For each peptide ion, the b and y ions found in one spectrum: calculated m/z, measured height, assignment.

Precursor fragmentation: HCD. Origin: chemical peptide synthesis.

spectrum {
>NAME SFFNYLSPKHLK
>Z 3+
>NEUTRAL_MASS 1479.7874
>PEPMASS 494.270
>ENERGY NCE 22
mz | I(rel) | assignment
235.11 | 13 | b2
355.22 | 2 | y6++
493.30 | 3 | y8++
550.32 | 11 | y9++
622.40 | 2 | y5
623.85 | 100 | y10++
697.39 | 3 | y11++
709.44 | 3 | y6
822.52 | 2 | y7
}

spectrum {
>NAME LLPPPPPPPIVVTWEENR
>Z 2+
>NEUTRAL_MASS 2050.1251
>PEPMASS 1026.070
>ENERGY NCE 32
mz | I(rel) | assignment
175.12 | 1 | y1
227.18 | 3 | b2
289.16 | 5 | y2
418.20 | 2 | y3
421.28 | 1 | b4
621.83 | 3 | y10++
670.35 | 27 | y11++
718.88 | 63 | y12++
733.33 | 1 | y5
767.41 | 61 | y13++
815.93 | 100 | y14++
834.37 | 2 | y6
864.46 | 27 | y15++
912.99 | 49 | y16++
933.44 | 2 | y7
1032.51 | 2 | y8
1242.65 | 5 | y10
1339.70 | 6 | y11
1436.75 | 9 | y12
1533.81 | 4 | y13
1630.86 | 5 | y14
1727.91 | 1 | y15
}

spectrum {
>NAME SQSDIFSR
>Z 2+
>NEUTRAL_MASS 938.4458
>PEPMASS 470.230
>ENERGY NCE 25
mz | I(rel) | assignment
175.12 | 2 | y1
216.10 | 60 | b2
262.15 | 6 | y2
303.13 | 5 | b3
409.22 | 19 | y3
418.16 | 3 | b4
426.71 | 3 | y7++
522.30 | 15 | y4
531.24 | 1 | b5
637.33 | 17 | y5
724.36 | 100 | y6
}

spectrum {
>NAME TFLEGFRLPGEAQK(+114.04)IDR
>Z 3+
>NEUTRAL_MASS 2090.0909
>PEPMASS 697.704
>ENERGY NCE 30
mz | I(rel) | assignment
175.12 | 13 | y1
249.12 | 55 | b2
290.15 | 2 | y2
362.21 | 9 | b3
403.23 | 4 | y3
422.74 | 2 | y6++
491.25 | 2 | b4
564.29 | 5 | y9++
645.37 | 5 | y4
698.89 | 8 | y11++
772.42 | 7 | y12++
773.43 | 11 | y5
800.93 | 55 | y13++
844.46 | 6 | y6
851.44 | 1 | b7
865.45 | 68 | y14++
921.99 | 100 | y15++
964.53 | 3 | b8
995.53 | 6 | y16++
1030.53 | 3 | y8
1127.58 | 7 | y9
}

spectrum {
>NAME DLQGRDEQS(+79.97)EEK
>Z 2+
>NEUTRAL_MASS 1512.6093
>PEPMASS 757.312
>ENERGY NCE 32
mz | I(rel) | assignment
147.11 | 92 | y1
229.12 | 38 | b2
276.16 | 100 | y2
405.20 | 22 | y3
570.30 | 27 | b5
685.33 | 91 | b6
814.37 | 80 | b7
942.43 | 50 | b8
}

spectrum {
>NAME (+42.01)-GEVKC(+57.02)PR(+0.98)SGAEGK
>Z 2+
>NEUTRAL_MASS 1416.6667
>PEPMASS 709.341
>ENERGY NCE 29
mz | I(rel) | assignment
147.11 | 48 | y1
204.13 | 62 | y2
229.08 | 71 | b2
328.15 | 58 | b3
461.24 | 18 | y5
481.72 | 13 | y9++
545.77 | 23 | y10++
548.27 | 64 | y6
595.30 | 46 | y11++
616.28 | 79 | b5
802.41 | 100 | y8
962.44 | 62 | y9
1090.53 | 29 | y10
1214.55 | 18 | b11
}

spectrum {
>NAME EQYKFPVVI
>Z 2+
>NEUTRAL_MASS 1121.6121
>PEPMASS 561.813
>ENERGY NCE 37
mz | I(rel) | assignment
132.10 | 100 | y1
231.17 | 81 | y2
258.11 | 49 | b2
397.20 | 5 | b6++
421.17 | 12 | b3
549.27 | 14 | b4
574.36 | 5 | y5
696.34 | 58 | b5
793.39 | 12 | b6
892.46 | 25 | b7
}

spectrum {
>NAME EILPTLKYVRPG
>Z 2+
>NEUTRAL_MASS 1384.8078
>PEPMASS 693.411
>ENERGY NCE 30
mz | I(rel) | assignment
173.09 | 18 | y2
243.13 | 45 | b2
329.19 | 3 | y3
356.22 | 5 | b3
428.26 | 5 | y4
467.28 | 4 | y8++
515.81 | 100 | y9++
572.35 | 38 | y10++
591.32 | 17 | y5
607.37 | 5 | b10++
628.89 | 2 | y11++
719.42 | 18 | y6
832.50 | 7 | y7
933.55 | 11 | y8
1030.60 | 73 | y9
1143.69 | 9 | y10
}